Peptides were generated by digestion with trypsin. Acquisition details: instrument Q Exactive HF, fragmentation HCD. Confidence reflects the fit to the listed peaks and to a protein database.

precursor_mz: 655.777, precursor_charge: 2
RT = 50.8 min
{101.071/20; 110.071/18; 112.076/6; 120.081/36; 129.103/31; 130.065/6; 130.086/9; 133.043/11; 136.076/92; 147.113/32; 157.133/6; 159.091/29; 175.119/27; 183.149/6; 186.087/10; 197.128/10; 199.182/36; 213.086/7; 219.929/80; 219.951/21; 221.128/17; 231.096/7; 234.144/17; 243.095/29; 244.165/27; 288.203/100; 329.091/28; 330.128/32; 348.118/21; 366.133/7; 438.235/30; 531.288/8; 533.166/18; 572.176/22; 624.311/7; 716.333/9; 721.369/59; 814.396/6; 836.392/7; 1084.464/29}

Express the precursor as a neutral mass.
A neutral mass of 1309.539 Da follows from (m/z − 1.00728) × 2.

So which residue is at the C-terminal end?
The residue is lysine (K).

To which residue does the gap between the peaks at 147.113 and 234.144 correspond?
The peaks are 87.031 apart, matching serine (S) with residue mass 87.032.

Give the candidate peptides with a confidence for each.
QGC[Carbamidomethyl]EDPWGFSK
Chance of being right: 99%

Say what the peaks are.
  101.071 a1
  120.081 Imm-F
  129.103 y1-H2O
  130.086 y1-NH3
  133.043 Imm-C(cam)
  147.113 y1
  159.091 Imm-W
  186.087 b2
  234.144 y2
  329.091 b3-NH3
  438.235 y4
  572.176 b5-H2O
  624.311 y5
  721.369 y6
  836.392 y7